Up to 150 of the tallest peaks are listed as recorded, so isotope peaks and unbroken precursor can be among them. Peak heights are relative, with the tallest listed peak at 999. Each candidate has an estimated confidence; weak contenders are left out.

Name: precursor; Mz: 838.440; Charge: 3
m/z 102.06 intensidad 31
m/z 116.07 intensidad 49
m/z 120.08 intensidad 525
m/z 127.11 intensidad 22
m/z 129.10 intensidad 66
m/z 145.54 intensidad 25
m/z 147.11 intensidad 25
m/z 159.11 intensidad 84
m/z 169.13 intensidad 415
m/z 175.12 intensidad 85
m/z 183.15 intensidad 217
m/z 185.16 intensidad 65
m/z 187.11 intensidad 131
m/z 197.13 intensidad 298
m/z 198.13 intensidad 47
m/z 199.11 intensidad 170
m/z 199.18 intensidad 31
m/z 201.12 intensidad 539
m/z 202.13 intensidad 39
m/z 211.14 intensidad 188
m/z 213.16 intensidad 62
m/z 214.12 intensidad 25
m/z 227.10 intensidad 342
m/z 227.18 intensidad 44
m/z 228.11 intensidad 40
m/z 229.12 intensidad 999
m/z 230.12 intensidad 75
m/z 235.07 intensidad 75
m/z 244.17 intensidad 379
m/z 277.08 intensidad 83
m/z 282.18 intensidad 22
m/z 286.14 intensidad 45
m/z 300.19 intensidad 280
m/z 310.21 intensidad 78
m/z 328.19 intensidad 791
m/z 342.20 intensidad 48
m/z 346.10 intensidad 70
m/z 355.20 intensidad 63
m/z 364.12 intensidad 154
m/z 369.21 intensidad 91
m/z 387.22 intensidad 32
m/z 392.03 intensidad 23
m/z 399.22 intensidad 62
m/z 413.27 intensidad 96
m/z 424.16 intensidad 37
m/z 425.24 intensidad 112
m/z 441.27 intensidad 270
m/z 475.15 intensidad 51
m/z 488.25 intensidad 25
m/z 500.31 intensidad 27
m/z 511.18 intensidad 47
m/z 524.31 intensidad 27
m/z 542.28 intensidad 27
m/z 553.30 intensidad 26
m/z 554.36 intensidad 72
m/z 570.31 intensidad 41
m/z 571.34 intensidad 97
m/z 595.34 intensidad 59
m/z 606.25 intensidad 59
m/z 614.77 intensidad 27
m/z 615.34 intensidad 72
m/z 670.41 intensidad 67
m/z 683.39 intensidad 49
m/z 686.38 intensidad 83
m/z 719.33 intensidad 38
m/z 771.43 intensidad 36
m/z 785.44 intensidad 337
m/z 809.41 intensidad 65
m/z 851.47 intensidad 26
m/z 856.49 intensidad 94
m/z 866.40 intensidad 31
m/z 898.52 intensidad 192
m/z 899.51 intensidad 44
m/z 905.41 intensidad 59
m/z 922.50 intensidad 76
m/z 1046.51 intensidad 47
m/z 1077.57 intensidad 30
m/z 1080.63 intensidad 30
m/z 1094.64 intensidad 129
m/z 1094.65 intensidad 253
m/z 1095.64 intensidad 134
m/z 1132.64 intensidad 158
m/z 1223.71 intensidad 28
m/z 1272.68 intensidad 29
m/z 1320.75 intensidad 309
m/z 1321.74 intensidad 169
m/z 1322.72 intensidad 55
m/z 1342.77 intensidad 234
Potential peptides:
1) DLVILESM(ox)EFPEPVIDVAIE(me)PK (prob. 0.90)
Mods: oxidation on M8 and methylation on E20
Intensity explained: 74%
Bonds covered: 17 of 21
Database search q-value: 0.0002
Protein match: Elongation factor G (fusA, P80868)
Location: 393-414
Measured neutral mass: 2512.298 Da
Order taken from the database: D1-L2, S7-E9, P13-V14
Ions assigned:
b2	229.12
b3	328.19
a2	201.12
Imm-F	120.08
int PV-CO	169.13
y2	244.17
int PE	227.10
y7	785.44
y12	1320.75
int PV	197.13
a3	300.19
b4	441.27
y8	898.52
int PE-CO	199.11
int ESM(ox)	364.12
y10 isotope	1095.64
y10	1094.64
int PVID	425.24
y5	571.34
a4	413.27
y3-H2O	369.21
int M(ox)E	277.08
int PVI	310.21
b2 isotope	230.12
int SM(ox)	235.07
b5	554.36
int ESM(ox)-H2O	346.10
y6	670.41
y1-H2O	129.10
int LV-CO	185.16
int IDVA	399.22
int LV	213.16
int PVIDVA	595.34
b6	683.39
int PV isotope	198.13
int SM(ox)EF	511.18
b9	1046.51
int DVA	286.14
int IL	227.18
int PE isotope	228.11
a2 isotope	202.13
int M(ox)EF	424.16
y3	387.22
int IL-CO	199.18
Imm-E	102.06
y11	1223.71
y4	500.31
y1	147.11

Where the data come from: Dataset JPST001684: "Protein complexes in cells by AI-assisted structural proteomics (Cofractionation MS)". The specimen is from Bacillus subtilis subsp. subtilis str. 168. The sample: strain: 168. Proteolytic enzyme: trypsin. Mass spectrometer used: Q Exactive.